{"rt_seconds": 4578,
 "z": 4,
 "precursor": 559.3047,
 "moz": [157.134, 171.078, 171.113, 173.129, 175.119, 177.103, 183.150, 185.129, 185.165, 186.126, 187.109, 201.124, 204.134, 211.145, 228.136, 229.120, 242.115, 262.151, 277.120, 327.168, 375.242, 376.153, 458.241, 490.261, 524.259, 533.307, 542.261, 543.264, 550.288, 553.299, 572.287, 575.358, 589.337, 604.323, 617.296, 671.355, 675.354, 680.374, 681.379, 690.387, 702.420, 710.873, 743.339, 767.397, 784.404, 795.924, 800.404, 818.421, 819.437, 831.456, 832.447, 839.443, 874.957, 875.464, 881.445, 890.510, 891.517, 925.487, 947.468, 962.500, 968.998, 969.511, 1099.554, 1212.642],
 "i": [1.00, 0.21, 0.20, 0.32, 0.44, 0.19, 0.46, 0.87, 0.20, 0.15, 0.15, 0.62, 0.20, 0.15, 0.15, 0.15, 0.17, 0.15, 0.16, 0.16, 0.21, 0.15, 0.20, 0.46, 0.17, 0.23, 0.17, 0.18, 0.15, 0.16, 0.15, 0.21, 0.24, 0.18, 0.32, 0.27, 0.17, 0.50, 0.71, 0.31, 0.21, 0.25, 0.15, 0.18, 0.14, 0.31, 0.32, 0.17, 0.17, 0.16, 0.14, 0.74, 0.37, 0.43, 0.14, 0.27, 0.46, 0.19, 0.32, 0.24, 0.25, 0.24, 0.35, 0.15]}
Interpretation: LALSTASGLAHLHMEIVGTQGK
Assignment confidence: 99%
Other candidates: none found
Modifications: none | Monoisotopic mass: 2233.1889 Da | Protein's organism: Homo sapiens
Peak assignments: y2 at 204.134, y5 at 490.261, y6 at 589.337, y7 at 702.420, y8 at 831.456, y9 at 962.500, y10 at 1099.554, y10++ at 550.288, y11 at 1212.642, y12++ at 675.354, y13++ at 710.873, y15++ at 795.924, y16++ at 839.443, y17++ at 874.957, y18++ at 925.487, y19++ at 968.998, b2 at 185.129, y2-H2O at 186.126, y2-NH3 at 187.109, a2 at 157.134, y17++ iso1 at 875.464

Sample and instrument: The sample was taken from Homo sapiens. Digested with trypsin. Fragmentation | HCD.